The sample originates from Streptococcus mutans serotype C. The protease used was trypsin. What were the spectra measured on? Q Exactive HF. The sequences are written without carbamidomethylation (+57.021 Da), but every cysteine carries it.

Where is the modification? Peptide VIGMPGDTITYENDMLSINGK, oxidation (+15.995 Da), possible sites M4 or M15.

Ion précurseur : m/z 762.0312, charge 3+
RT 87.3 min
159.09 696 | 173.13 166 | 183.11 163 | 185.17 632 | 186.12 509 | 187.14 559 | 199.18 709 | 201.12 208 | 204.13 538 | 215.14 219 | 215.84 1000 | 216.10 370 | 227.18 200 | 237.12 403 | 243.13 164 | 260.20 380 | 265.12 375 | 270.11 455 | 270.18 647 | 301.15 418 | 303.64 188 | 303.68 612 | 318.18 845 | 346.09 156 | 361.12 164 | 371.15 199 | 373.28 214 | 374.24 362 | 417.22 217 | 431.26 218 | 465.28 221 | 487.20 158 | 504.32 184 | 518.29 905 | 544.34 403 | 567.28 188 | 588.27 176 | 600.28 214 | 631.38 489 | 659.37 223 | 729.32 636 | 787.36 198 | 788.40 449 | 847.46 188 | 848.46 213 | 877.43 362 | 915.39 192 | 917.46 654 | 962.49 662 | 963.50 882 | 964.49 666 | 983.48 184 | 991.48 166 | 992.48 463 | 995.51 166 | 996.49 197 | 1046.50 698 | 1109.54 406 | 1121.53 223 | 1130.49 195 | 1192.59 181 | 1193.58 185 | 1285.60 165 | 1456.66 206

Agreement with b4 at 417.22, b8 at 787.36 and y9 at 991.48 is found for M4 but not for M15. Result: site M4, VIGM(ox)PGDTITYENDMLSINGK.

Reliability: secure, 99%
Ions assigned:
204.13,y2
318.18,y3
431.26,y4
518.29,y5
631.38,y6
991.48,y9
270.18,b3
417.22,b4
787.36,b8
186.12,y2-H2O
301.15,y3-NH3
983.48,b10-H2O
185.17,a2
270.11,PGD internal
361.12,NDM internal
371.15,PGDT internal